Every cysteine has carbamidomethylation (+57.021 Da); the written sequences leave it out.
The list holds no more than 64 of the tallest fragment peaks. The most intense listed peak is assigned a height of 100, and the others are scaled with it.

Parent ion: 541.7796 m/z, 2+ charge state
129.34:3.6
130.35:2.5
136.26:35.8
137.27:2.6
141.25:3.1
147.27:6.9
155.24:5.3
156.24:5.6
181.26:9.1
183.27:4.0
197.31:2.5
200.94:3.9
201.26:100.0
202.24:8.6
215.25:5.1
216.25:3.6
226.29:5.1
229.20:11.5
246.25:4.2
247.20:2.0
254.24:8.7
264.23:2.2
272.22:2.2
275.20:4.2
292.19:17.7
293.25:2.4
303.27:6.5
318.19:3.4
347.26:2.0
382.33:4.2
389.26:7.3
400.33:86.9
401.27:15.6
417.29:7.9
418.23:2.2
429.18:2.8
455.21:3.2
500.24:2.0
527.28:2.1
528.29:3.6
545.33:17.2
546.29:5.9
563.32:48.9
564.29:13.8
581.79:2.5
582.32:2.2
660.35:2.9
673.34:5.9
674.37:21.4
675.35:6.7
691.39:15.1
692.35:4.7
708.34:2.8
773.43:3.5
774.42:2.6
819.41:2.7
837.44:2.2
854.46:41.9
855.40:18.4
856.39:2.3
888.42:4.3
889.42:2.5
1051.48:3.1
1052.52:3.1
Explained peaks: {"147.27": "y1 +K", "246.25": "y2 +V", "303.27": "y3 +G", "400.33": "y4 +P", "563.32": "y5 +Y", "691.39": "y6 +Q", "854.46": "y7 +Y", "229.20": "b2 +DI", "382.33": "y4-H2O", "545.33": "y5-H2O", "674.37": "y6-NH3", "819.41": "b7-H2O", "201.26": "a2", "136.26": "immonium Y", "401.27": "y4 M+1", "564.29": "y5 M+1", "675.35": "y6-NH3 M+1", "692.35": "y6 M+1", "855.40": "y7 M+1"}
Possible peptides:
  DIYQYPGVK (firm, 99%)
Elemental formula: C51H75N11O15
Calculated mass: 1081.5444 Da
Bond coverage: 7 of 8
Protein match: Glutathione S-transferase-like (Tery_4511, Q10W78)
Location: 270-278
Species: Trichodesmium erythraeum
Stretches of unproven order: D1-I2

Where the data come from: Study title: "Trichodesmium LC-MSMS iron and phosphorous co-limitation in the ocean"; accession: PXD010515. The sample comes from Trichodesmium erythraeum IMS101. Proteins were cut into peptides with trypsin. The peptides were measured on Orbitrap Fusion. Fragments were measured at unit resolution, so match them within 0.5 m/z.